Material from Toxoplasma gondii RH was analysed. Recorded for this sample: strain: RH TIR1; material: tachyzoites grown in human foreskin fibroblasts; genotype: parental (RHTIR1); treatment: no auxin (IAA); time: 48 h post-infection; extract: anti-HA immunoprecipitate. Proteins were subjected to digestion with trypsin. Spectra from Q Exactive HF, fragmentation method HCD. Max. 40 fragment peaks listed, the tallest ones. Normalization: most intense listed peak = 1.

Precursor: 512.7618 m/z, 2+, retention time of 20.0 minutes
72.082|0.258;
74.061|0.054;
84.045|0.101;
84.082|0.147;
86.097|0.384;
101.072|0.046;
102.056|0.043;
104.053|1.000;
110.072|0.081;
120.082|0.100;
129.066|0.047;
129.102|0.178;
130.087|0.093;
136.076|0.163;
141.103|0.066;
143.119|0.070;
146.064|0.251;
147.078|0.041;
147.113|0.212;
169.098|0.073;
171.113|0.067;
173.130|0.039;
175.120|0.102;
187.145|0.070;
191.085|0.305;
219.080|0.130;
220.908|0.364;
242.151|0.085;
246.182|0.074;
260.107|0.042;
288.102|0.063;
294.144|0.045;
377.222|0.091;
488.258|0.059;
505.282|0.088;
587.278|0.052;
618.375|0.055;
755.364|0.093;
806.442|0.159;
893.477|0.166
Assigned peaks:
147.113	y1
246.182	y2
377.222	y3
505.282	y4
806.442	y7
893.477	y8
219.080	b2
129.102	y1-H2O
130.087	y1-NH3
488.258	y4-NH3
288.102	b3-H2O
191.085	a2
242.151	internal-IQ
260.107	internal-QM
72.082	imm. V
74.061	imm. T
84.045	imm. Q-NH3
84.082	imm. K-NH3
86.097	imm. L/I
101.072	imm. Q
104.053	imm. M
Peptide call: MSSTIQMVK (secure, 99%)
Chemical formula: C42H77N11O14S2 | Backbone bonds with an ion: 6 of 8 | Neutral mass: 1023.509 Da